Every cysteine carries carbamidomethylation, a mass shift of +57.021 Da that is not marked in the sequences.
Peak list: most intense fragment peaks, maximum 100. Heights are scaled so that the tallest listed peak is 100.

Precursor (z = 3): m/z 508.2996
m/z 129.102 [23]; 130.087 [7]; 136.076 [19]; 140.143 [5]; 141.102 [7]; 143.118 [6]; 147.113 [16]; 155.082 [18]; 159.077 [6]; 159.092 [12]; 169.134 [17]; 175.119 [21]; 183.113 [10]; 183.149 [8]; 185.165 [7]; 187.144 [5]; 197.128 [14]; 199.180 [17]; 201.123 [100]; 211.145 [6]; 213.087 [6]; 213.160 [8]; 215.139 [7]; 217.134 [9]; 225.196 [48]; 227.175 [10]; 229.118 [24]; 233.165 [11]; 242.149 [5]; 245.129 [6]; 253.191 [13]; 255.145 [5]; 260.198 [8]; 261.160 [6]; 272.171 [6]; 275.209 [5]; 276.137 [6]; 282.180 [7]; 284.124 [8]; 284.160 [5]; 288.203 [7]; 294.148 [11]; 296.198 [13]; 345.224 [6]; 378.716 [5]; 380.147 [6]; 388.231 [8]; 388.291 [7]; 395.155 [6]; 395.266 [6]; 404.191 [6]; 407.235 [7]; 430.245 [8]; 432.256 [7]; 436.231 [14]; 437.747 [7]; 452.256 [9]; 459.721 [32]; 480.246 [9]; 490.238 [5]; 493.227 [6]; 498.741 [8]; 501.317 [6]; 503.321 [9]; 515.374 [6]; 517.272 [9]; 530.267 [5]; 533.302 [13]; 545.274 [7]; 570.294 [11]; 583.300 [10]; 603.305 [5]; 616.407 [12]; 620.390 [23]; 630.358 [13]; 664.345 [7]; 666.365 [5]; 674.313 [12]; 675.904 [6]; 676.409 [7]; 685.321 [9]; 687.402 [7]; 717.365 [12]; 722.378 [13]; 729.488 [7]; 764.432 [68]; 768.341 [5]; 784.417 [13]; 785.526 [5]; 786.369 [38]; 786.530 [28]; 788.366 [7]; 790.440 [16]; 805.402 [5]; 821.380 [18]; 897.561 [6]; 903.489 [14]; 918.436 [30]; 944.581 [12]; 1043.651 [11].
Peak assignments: 147.113 = y1 | 260.198 = y2 | 388.291 = y3 | 503.321 = y4 | 616.407 = y5 | 729.488 = y6 | 944.581 = y8 | 1043.651 = y9 | 620.390 = y11^2 | 155.082 = b2 | 284.124 = b3 | 480.246 = b5 | 129.102 = y1-18 | 130.087 = y1-17 | 675.904 = y12-18^2 | 676.409 = y12-18^2 13C
Assignment: GPEPVVSQIIDKLK (very likely)
PTMs: none | Monoisotopic mass: 1521.8766 Da | Precursor mass error: +0.2 ppm | Explained intensity: 15% | Cleavages seen: 10 of 13 | From protein: Glypican-3 (GPC3, P51654) | Residues: 454-467 | Taxon: Homo sapiens | Precursor neutral mass: 1521.877 Da | Order taken from the database: G1-P2, P4-V5, S7-Q8

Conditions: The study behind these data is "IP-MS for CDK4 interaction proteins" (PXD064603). Source organism: Homo sapiens. Flag immunoprecipitation-mass spectrometry was used to find proteins that interact with CDK4, seeking deubiquitinases that control CDK4 stability. HEK-293T cells were transfected with Flag-tagged CDK4 or an empty Flag vector and the anti-Flag pull-downs were compared. Experimental condition: strain: HEK-293T; material: cells; genotype: Flag empty vector; treatment: anti-Flag immunoprecipitation; time: 48 h after transfection; extract: Flag M2-agarose pull-down, SDS-PAGE. The proteins were cleaved with trypsin. Fragmentation by HCD; spectra measured on Orbitrap Fusion Lumos.